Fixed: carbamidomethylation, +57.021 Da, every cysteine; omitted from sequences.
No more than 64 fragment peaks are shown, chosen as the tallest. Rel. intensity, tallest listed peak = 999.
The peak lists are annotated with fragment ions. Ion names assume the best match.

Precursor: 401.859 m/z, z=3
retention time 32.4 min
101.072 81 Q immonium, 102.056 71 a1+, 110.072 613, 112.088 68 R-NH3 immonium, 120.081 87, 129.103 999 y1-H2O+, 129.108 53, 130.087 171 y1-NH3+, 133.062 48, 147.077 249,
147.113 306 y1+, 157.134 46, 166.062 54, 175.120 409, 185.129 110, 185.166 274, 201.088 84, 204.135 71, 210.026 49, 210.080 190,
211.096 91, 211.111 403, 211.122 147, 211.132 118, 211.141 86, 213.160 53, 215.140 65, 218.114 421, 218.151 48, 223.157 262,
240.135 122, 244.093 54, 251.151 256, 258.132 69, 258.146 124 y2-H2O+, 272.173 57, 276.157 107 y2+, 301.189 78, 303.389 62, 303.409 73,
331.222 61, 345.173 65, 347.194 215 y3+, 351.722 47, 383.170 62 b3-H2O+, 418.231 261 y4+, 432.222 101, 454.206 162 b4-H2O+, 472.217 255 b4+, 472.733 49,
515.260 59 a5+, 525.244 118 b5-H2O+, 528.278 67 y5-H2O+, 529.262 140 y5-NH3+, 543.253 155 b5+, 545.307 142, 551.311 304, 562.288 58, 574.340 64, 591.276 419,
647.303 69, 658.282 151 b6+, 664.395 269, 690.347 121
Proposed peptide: ERDAADQAAEK (very high)
Modifications: none
Monoisotopic mass: 1202.5527 Da
Share of listed intensity explained: 35%
Protein: Ubiquinone biosynthesis protein COQ9, mitochondrial (Coq9, Q8MKN0)
Protein positions: 65-75
Organism: Drosophila melanogaster

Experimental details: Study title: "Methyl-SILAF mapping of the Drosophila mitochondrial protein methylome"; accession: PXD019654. The sample was obtained from Drosophila melanogaster. Digest: trypsin. The method of fragmentation was HCD.